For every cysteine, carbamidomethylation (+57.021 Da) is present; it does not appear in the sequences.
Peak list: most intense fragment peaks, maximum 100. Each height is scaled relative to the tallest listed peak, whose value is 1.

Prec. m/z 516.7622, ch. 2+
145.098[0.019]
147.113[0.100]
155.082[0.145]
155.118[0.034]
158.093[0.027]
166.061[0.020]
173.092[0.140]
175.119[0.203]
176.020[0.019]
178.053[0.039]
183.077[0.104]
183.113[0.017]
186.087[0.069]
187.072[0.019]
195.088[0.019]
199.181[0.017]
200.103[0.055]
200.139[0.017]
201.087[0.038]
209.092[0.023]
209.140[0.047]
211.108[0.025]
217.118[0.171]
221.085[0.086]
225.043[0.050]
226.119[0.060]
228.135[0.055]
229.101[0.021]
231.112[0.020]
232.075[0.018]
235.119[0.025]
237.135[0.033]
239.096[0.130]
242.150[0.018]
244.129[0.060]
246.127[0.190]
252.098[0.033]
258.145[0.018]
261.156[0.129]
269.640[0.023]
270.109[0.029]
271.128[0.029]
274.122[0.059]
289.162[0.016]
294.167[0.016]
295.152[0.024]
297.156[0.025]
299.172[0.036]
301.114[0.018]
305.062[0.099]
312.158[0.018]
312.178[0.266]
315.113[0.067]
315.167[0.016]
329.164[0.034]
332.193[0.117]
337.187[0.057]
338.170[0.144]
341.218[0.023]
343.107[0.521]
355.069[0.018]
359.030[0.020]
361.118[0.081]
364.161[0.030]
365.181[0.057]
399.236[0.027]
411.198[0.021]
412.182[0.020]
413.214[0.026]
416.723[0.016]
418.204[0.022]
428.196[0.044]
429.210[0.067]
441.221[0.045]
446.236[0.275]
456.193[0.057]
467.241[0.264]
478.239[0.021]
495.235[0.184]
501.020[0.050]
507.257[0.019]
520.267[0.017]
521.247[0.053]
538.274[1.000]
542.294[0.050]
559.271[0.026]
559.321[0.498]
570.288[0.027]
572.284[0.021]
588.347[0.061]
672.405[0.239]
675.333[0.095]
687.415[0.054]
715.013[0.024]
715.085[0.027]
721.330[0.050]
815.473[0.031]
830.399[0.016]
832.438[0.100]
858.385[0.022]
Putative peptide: EACIINANK
Estimated probability: 0.99
Could also be: none found
Modified residues: only the fixed ones
Explained intensity: 35%
Backbone bonds with an ion: 7 of 8
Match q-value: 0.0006
Protein match: Afamin (Afm, O89020)
Residues: 311-319
Organism: Mus musculus
Precursor neutral mass: 1031.510 Da
Stretches of unproven order: E1-A2
Fragment matches: 147.113 (y1), 261.156 (y2), 332.193 (y3), 446.236 (y4), 559.321 (y5), 672.405 (y6), 832.438 (y7), 416.723 (y7++), 201.087 (b2), 361.118 (b3), 244.129 (y2-NH3), 315.167 (y3-NH3), 429.210 (y4-NH3), 542.294 (y5-NH3), 183.077 (b2-H2O), 343.107 (b3-H2O), 456.193 (b4-H2O), 173.092 (a2), 299.172 (internal INA), 341.218 (internal IIN), 413.214 (internal INAN)

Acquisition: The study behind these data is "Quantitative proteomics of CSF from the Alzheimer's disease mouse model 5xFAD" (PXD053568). The sample was sourced from Mus musculus. Experimental condition: material: cerebrospinal fluid. Peptides were generated by digestion with trypsin. Fragmentation by HCD; spectra measured on Q Exactive HF.